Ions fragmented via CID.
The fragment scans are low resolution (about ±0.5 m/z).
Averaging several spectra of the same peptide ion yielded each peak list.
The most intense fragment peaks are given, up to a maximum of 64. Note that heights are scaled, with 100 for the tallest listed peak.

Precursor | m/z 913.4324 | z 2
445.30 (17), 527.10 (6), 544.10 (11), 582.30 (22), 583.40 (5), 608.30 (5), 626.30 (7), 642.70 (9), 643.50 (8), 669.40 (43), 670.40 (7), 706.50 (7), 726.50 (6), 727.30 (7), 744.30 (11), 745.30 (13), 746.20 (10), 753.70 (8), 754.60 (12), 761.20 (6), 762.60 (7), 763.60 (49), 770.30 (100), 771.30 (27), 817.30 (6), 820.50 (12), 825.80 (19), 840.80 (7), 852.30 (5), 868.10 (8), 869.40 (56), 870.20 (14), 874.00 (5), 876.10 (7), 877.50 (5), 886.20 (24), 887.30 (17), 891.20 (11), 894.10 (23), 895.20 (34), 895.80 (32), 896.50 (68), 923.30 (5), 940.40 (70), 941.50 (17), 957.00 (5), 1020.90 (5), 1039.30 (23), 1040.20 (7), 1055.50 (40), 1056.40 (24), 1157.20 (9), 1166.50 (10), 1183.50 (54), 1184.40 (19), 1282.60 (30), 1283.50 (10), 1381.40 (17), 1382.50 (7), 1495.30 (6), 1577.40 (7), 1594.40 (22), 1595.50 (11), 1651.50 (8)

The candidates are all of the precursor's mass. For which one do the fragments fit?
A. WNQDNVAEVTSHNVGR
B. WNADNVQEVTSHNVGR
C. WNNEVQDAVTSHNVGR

WNNEVQDAVTSHNVGR, candidate C. Totals of matched b and y ions: 16 for A, 15 for B and 21 for C.

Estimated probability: 0.99
Peak assignments:
ion	m/z
y4	445.30
y5	582.30
y6	669.40
y7	770.30
y8	869.40
y9	940.40
y10	1055.50
y11	1183.50
y12	1282.60
y13(2+)	706.50
y14(2+)	763.60
y15(2+)	820.50
b4	544.10
b6	771.30
b7	886.20
y8-17	852.30
y11-17	1166.50
b4-17	527.10
b5-17	626.30
b9-17	1039.30
y5 M+1	583.40
y6 M+1	670.40
b7 M+1	887.30
y9 M+1	941.50
b9-17 M+1	1040.20
y11 M+1	1184.40
y12 M+1	1283.50